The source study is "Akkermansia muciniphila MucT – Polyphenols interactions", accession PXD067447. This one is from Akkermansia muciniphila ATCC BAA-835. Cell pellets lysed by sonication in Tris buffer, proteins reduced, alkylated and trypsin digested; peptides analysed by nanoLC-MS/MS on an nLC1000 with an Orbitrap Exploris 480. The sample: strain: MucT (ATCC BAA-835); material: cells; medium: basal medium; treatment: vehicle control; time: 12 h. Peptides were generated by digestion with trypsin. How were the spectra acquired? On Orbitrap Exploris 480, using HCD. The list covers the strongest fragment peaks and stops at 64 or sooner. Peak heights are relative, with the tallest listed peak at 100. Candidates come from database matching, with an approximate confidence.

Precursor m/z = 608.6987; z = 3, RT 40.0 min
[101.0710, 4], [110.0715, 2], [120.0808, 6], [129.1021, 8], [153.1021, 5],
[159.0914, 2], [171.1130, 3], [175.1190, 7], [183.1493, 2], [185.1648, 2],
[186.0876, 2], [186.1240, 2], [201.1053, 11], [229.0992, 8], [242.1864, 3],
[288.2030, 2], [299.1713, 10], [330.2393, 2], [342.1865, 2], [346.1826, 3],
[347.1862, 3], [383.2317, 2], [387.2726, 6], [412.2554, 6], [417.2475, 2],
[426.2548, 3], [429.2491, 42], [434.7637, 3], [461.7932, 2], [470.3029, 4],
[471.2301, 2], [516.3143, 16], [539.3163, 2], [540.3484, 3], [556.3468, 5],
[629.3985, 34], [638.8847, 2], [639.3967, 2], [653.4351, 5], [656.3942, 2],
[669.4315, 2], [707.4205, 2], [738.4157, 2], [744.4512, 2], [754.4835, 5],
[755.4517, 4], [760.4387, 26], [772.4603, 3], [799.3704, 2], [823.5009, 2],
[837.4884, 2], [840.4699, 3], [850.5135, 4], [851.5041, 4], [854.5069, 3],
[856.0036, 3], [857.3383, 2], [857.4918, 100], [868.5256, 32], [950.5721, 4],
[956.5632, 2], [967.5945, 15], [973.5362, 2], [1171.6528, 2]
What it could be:
* IGQLKLTNVPMLEVLR - confident
Modified residues: none
Formula: C82H146N22O22S
Explained intensity: 81%
Cleavages seen: 15 of 15
From protein: Type II and III secretion system protein (Amuc_1098, B2UR39)
Residues: 377-392
Organism: Akkermansia muciniphila
Measured neutral mass: 1823.074 Da
Residues whose order the peaks leave open: none
What each peak is: 101.07 Q immonium, 153.10 b2-H2O, 171.11 b2, 175.12 y1, 186.09 int(GQ), 201.11 int(PM-CO), 229.10 int(PM), 242.19 int(LK), 288.20 y2, 299.17 b3, 342.19 int(PML), 387.27 y3, 412.26 b4, 426.25 b8-NH3^2, 429.25 y7^2, 434.76 b8^2, 471.23 int(PMLE), 516.31 y4, 540.35 b5, 629.40 y5, 653.44 b6, 754.48 b7, 760.44 y6, 840.47 y7-NH3, 850.51 b8-H2O, 851.50 b8-NH3, 856.00 y15^2, 857.49 y7, 868.53 b8, 950.57 b9-NH3, 956.56 y8, 967.59 b9, 1171.65 y10